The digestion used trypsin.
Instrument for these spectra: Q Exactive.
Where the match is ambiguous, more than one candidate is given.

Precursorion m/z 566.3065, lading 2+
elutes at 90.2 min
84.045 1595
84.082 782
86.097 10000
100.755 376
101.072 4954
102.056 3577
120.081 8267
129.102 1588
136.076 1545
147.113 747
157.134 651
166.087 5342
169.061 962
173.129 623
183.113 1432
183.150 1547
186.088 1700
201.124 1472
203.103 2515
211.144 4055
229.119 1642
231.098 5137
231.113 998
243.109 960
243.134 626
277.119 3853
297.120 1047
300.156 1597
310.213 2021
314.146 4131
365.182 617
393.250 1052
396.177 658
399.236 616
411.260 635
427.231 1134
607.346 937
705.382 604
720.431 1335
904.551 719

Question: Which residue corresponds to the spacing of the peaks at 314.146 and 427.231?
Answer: A gap of 113.085 fits leucine or isoleucine (L/I), residue mass 113.084.

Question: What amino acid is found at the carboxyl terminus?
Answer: It is phenylalanine (F).

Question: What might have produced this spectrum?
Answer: ANQLPLVTEF
Match confidence: 0.99

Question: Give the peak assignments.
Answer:
y1	166.09
y3	396.18
y6	705.38
b2	186.09
b3	314.15
b4	427.23
y2-H2O	277.12
b2-NH3	169.06
b3-NH3	297.12
a4	399.24
internal-VT-CO	173.13
internal-VT-H2O	183.11
internal-LP-CO	183.15
internal-VT	201.12
internal-TE-CO	203.10
internal-LP	211.14
internal-TE	231.10
internal-NQ	243.11
internal-PLV	310.21
internal-PLVT	411.26
imm E-H2O	84.05
imm L/I	86.10
imm Q	101.07
imm E	102.06
imm F	120.08

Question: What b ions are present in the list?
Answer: b2, b3 and b4.

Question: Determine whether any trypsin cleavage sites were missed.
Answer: No, none.

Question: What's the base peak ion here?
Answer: That's imm L/I at m/z 86.097, in other words the immonium ion of leucine or isoleucine.